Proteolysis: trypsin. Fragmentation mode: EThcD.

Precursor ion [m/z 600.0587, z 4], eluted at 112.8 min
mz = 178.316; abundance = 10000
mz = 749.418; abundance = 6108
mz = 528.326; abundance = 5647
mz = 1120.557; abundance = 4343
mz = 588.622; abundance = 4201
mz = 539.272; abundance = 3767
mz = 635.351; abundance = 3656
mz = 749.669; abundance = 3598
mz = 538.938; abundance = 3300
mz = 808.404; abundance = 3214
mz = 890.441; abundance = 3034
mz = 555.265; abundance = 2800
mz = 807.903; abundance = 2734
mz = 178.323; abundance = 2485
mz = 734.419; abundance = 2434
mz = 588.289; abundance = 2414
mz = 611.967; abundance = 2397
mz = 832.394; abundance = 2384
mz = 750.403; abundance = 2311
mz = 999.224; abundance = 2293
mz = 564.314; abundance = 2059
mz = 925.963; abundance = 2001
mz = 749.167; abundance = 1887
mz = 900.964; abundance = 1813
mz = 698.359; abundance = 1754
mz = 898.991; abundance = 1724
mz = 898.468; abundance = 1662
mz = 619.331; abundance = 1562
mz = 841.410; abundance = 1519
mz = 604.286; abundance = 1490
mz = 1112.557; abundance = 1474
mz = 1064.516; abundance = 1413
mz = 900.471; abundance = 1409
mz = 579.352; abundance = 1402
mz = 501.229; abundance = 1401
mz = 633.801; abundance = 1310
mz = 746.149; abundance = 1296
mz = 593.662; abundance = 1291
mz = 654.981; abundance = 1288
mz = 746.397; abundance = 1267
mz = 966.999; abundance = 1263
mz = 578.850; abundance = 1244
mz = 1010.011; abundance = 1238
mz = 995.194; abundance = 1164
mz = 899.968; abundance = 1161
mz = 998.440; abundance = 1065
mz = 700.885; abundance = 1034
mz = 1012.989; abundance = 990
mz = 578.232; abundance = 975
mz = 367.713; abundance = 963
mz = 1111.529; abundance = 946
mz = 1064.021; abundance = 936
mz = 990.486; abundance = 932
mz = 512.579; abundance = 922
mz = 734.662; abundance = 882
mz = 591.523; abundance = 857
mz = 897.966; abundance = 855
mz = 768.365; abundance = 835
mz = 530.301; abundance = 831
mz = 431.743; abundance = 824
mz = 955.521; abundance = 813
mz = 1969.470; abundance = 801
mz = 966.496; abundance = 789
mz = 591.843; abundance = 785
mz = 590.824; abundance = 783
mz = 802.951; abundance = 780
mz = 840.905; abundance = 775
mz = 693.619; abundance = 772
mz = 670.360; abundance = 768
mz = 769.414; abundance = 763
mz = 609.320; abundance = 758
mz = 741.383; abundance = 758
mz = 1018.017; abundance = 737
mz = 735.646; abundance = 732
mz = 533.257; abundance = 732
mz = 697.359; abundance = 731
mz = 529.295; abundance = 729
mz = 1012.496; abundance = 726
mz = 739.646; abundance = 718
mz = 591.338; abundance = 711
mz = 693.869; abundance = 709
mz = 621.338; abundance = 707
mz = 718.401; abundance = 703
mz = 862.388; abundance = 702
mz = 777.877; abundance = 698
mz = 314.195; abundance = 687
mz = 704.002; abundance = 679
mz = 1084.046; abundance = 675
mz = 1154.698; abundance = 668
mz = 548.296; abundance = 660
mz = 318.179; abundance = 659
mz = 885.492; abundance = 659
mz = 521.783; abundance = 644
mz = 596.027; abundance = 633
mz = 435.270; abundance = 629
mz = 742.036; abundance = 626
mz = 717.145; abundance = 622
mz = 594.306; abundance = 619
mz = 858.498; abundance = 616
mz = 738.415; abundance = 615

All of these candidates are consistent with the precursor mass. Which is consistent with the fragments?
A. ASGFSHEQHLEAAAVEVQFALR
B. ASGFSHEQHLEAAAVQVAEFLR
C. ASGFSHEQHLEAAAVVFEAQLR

B, that is, ASGFSHEQHLEAAAVQVAEFLR. The b, y, c and z ions that match come to 17 for A, 33 for B and 15 for C.

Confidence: probable, 90%
Peak annotations: y_5++ at 318.179, y_6++ at 367.713, y_7++ at 431.743, y_3 at 435.270, b_15+++ at 512.579, z_4 at 548.296, b_16+++ at 555.265, y_4 at 564.314, b_17+++ at 588.289, b_17+++ isotope at 588.622, c_6 at 604.286, b_18+++ at 611.967, z_5 at 619.331, y_5 at 635.351, b_19+++ at 654.981, z_13++ at 700.885, b_20+++ at 704.002, z_6 at 718.401, y_6 at 734.419, b_15++ at 768.365, z_14++ at 769.414, b_16++ at 832.394, c_16++ at 840.905, c_16++ isotope at 841.410, c_17++ at 890.441, z_16++ at 897.966, z_16++ isotope at 898.468, c_18++ at 925.963, z_17++ at 966.496, z_17++ isotope at 966.999, c_19++ at 990.486, c_9 at 998.440, z_18++ at 1010.011, y_18++ at 1018.017, c_20++ at 1064.021, c_20++ isotope at 1064.516, c_10 at 1111.529, c_21++ at 1120.557